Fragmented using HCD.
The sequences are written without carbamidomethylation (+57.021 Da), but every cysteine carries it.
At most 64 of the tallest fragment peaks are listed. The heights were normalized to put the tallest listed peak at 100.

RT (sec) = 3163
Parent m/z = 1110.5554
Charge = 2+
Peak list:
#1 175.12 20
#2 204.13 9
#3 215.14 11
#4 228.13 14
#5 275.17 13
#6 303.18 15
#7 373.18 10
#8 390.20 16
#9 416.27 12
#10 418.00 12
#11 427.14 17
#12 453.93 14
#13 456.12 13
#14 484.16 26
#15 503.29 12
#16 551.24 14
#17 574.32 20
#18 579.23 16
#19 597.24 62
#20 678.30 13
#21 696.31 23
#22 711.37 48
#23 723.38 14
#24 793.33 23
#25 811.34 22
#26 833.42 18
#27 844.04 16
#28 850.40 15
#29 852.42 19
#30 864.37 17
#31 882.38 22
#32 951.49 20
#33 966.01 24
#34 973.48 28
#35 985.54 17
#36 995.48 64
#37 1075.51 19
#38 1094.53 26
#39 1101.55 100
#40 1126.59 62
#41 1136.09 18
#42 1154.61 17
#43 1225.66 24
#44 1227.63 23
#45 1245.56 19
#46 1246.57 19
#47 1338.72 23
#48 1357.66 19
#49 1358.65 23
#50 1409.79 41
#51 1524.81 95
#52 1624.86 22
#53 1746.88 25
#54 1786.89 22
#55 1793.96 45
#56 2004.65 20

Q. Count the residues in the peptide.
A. Residues: 21.

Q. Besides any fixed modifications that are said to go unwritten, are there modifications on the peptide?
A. No, none to report.

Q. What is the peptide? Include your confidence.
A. ECHGLVDALVTSINHALDAGK (99%)

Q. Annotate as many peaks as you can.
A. 204.13 -> y2 +GK | 275.17 -> y3 +A | 390.20 -> y4 +D | 503.29 -> y5 +L | 574.32 -> y6 +A | 711.37 -> y7 +H | 1126.59 -> y11 | 1225.66 -> y12 +V | 1338.72 -> y13 +L | 1409.79 -> y14 +A | 1524.81 -> y15 +D | 1793.96 -> y18 +GLV | 966.01 -> y19 2+ +H | 427.14 -> b3 +ECH | 484.16 -> b4 +G | 597.24 -> b5 +L | 696.31 -> b6 +V | 811.34 -> b7 +D | 882.38 -> b8 +A | 995.48 -> b9 +L | 1094.53 -> b10 +V | 973.48 -> b18 2+ | 579.23 -> b5-H2O | 678.30 -> b6-H2O | 793.33 -> b7-H2O | 864.37 -> b8-H2O | 850.40 -> b16-H2O 2+ | 1101.55 -> precursor-H2O 2+ | 228.13 -> internal-IN

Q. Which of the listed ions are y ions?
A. y2, y3, y4, y5, y6, y7, y11, y12, y13, y14, y15, y18 and y19.